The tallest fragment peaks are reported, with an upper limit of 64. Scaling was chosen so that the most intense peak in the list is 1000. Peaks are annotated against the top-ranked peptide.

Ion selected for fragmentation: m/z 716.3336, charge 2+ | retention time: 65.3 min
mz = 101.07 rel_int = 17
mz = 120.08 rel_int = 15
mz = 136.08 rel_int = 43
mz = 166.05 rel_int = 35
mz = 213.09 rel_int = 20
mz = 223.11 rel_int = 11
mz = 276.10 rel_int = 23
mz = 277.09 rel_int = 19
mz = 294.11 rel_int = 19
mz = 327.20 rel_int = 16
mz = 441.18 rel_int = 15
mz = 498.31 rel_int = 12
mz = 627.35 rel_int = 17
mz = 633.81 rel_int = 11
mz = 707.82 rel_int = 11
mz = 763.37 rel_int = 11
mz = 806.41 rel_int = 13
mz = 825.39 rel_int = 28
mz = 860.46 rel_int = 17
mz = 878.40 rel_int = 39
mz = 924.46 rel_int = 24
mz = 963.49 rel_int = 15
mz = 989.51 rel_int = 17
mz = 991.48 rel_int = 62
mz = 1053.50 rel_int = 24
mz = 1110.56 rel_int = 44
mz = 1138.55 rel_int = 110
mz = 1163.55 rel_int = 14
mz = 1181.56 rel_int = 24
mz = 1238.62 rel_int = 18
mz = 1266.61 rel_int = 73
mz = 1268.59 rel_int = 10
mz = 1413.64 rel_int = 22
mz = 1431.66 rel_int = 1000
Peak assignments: 166.05 = y1 +M[Oxidation], 294.11 = y2 +Q, 441.18 = y3 +F, 825.39 = y6 +RDL, 924.46 = y7 +V, 1053.50 = y8 +E, 1181.56 = y9 +Q, 1268.59 = y10 +S, 763.37 = b6, 878.40 = b7 +D, 991.48 = b8 +L, 1138.55 = b9 +F, 1266.61 = b10 +Q, 633.81 = b10(2+), 276.10 = y2-H2O, 277.09 = y2-NH3, 860.46 = y7-CH4SO, 989.51 = y8-CH4SO, 1163.55 = y9-H2O, 223.11 = a2, 963.49 = a8, 1110.56 = a9, 1238.62 = a10, 707.82 = prec-NH3(2+), 1431.66 = prec, 101.07 = imm(Q), 120.08 = imm(F), 136.08 = imm(Y)
Best candidate: YSQEVRDLFQM[Oxidation]
Confidence in the match: 99%
Mods: oxidation on M11 | Molecular formula: C62H94N16O21S | Monoisotopic mass: 1430.6500 Da | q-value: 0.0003 | Taxon: Homo sapiens | Order taken from the database: none

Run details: Source organism: Homo sapiens. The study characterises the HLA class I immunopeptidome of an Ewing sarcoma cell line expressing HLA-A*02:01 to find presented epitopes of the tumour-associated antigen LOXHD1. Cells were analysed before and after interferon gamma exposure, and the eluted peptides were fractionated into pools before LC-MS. Experimental condition: run type: fraction series; strain: SK-N-MC expressing HLA-A*02:01; material: cells; health: Ewing sarcoma; treatment: untreated; extract: HLA class I peptides (bb7.2 immunoprecipitation); fraction: 10. No protease step here; the peptides were measured undigested. Data acquired on Orbitrap Fusion.